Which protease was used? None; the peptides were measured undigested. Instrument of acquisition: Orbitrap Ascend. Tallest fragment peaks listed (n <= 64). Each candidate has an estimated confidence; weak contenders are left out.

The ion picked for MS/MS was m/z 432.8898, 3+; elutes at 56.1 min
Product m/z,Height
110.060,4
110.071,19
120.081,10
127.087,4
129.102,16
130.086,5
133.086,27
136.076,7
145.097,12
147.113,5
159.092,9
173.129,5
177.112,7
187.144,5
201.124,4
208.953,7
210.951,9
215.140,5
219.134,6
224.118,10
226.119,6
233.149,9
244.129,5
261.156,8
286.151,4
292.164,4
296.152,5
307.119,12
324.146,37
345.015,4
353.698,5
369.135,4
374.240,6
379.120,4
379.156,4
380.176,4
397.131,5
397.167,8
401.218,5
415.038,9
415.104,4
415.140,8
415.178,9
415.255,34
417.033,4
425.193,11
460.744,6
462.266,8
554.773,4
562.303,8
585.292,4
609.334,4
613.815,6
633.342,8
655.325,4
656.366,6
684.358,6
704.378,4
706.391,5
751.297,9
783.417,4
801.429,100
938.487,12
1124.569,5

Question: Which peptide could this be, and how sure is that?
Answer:
1. ATWHPAAGMLNK: secure

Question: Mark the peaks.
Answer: [(110.071, "H immonium"), (129.102, "y1-H2O"), (130.086, "y1-NH3"), (145.097, "a2"), (147.113, "y1"), (159.092, "W immonium"), (244.129, "y2-NH3"), (261.156, "y2"), (374.240, "y3"), (401.218, "y8²⁺"), (425.193, "internal TWH"), (562.303, "y5"), (633.342, "y6"), (704.378, "y7"), (801.429, "y8"), (938.487, "y9"), (1124.569, "y10")]

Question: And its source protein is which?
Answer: Kelch-like protein 18 (KLHL18, O94889), residues 455 to 466.